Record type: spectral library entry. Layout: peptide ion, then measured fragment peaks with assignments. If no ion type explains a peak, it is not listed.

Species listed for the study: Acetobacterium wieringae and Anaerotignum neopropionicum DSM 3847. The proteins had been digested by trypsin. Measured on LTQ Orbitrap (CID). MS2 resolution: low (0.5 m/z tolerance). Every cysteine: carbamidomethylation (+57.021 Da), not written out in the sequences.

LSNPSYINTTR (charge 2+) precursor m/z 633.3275
276.22 [2] [y2]
315.12 [5] [b3]
377.27 [2] [y3]
476.41 [15] [y8 2+]
491.38 [17] [y4]
499.32 [2] [b5]
524.41 [20] [y9-H2O 2+]
533.29 [63] [y9 2+]
576.80 [4] [y10 2+]
604.47 [23] [y5]
624.43 [40] [p-H2O 2+]
662.42 [5] [b6]
757.58 [3] [b7-H2O]
767.57 [15] [y6]
775.39 [4] [b7]
854.55 [10] [y7]
933.63 [3] [y8-H2O]
951.54 [100] [y8]
1065.43 [12] [y9]
Estimated probability: 99%

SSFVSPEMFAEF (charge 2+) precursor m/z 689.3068
304.01 [3] [b3-H2O]
347.98 [2] [y3-H2O]
393.14 [5] [a4]
508.10 [17] [b5]
644.23 [3] [y5]
734.22 [6] [b7]
735.24 [2] [b7 isotope]
773.17 [2] [y6]
865.27 [15] [b8]
870.23 [55] [y7]
957.18 [100] [y8]
1012.30 [18] [b9]
1083.31 [12] [b10]
1212.31 [26] [b11]
Estimated probability: 99%

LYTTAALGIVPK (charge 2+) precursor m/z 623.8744
226.10 [2] [y2-H2O]
244.08 [21] [y2]
277.06 [5] [b2]
343.19 [17] [y3]
456.32 [4] [y4]
513.35 [22] [y5]
514.38 [3] [y5 isotope]
550.15 [10] [b5]
603.21 [8] [b6-H2O]
614.90 [100] [p-H2O 2+]
697.33 [19] [y7]
698.46 [2] [y7 isotope]
716.28 [10] [b7-H2O]
734.37 [12] [b7]
768.55 [5] [y8]
773.25 [3] [b8-H2O]
791.33 [5] [b8]
869.54 [9] [y9]
886.34 [13] [b9-H2O]
904.28 [33] [b9]
970.48 [30] [y10]
975.56 [3] [a10]
985.61 [13] [b10-H2O]
1003.51 [38] [b10]
Estimated probability: 99%

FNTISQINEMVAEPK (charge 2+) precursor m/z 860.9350
363.29 [18] [b3]
426.20 [16] [y4-H2O]
444.44 [60] [y4]
674.49 [37] [y6]
851.74 [100] [p-H2O 2+]
917.55 [53] [y8]
1030.34 [41] [y9]
1158.76 [80] [y10]
1228.69 [28] [y11-NH3]
1245.45 [64] [y11]
1358.52 [17] [y12]
1459.71 [25] [y13 or b13-H2O]
1477.70 [40] [b13]
Estimated probability: 99%

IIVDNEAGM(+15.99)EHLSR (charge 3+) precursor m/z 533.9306
199.05 [2] [a2]
227.13 [5] [b2]
458.24 [8] [y8 2+ or y12 3+]
580.43 [5] [y10 2+]
638.00 [14] [y11 2+]
669.86 [3] [b12 2+]
687.33 [100] [y12 2+]
743.89 [6] [y13 2+]
Estimated probability: 99%

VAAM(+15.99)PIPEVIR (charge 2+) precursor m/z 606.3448
242.27 [3] [b3]
389.14 [14] [b4]
485.80 [12] [y8 2+]
521.33 [7] [y9 2+]
556.96 [2] [y10 2+]
599.40 [1] [b6]
613.35 [5] [y5]
823.52 [100] [y7]
824.50 [4] [y7 isotope]
970.61 [3] [y8]
Estimated probability: 99%